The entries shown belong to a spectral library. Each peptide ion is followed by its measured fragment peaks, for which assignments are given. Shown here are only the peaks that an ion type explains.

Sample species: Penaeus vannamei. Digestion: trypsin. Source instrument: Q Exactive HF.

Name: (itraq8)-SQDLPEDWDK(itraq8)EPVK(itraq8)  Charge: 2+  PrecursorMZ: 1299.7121
mz 305.209 intens 16 = tag ion; mz 392.242 intens 17 = b1; mz 451.316 intens 39 = y1; mz 520.299 intens 11 = b2; mz 562.351 intens 4 = internal K(itraq8)E;
mz 617.319 intens 5 = b3-H2O; mz 635.328 intens 100 = b3; mz 647.439 intens 44 = y3; mz 720.412 intens 8 = a4; mz 748.413 intens 39 = b4;
mz 758.465 intens 7 = y4-H2O; mz 974.505 intens 5 = b6; mz 976.504 intens 4 = b11(2+); mz 1089.529 intens 22 = b7; mz 1208.773 intens 10 = y5;
mz 1290.708 intens 6 = parent-H2O(2+); mz 1390.647 intens 10 = b9; mz 1509.882 intens 6 = y7; mz 1951.955 intens 4 = b11
Conf.: 99%

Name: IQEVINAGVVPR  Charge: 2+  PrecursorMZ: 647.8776
mz 101.071 intens 15 = immonium Q; mz 102.055 intens 10 = immonium E; mz 112.087 intens 10 = immonium R-NH3; mz 157.096 intens 14 = internal GV; mz 175.119 intens 67 = y1;
mz 225.123 intens 29 = b2-NH3; mz 228.132 intens 10 = internal IN; mz 242.149 intens 100 = b2; mz 255.144 intens 32 = y2-NH3; mz 258.107 intens 30 = internal QE;
mz 272.171 intens 48 = y2; mz 339.164 intens 13 = internal QEV-H2O; mz 357.174 intens 17 = internal QEV; mz 371.190 intens 60 = b3; mz 371.238 intens 14 = y3;
mz 470.254 intens 13 = b4; mz 527.332 intens 27 = y5; mz 582.320 intens 16 = y11-H2O(2+); mz 583.354 intens 10 = b5; mz 598.363 intens 23 = y6;
mz 712.410 intens 75 = y7; mz 825.489 intens 69 = y8; mz 924.564 intens 44 = y9; mz 1053.603 intens 99 = y10
Conf.: 99%

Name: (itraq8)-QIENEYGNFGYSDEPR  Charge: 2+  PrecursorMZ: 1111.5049
mz 112.087 intens 8 = immonium R-NH3; mz 175.119 intens 27 = y1; mz 255.145 intens 16 = y2-NH3; mz 272.171 intens 100 = y2; mz 401.214 intens 29 = y3;
mz 433.264 intens 89 = b1; mz 518.356 intens 8 = a2; mz 546.350 intens 16 = b2; mz 675.395 intens 14 = b3; mz 789.434 intens 8 = b4;
mz 823.352 intens 10 = y7; mz 918.474 intens 11 = b5; mz 1081.551 intens 8 = b6; mz 1103.011 intens 12 = parent-NH3(2+); mz 1103.510 intens 19 = parent-NH3(2+) iso1;
mz 1141.510 intens 8 = y10; mz 1304.537 intens 10 = y11; mz 1676.682 intens 12 = y14; mz 1789.764 intens 9 = y15
Conf.: 90%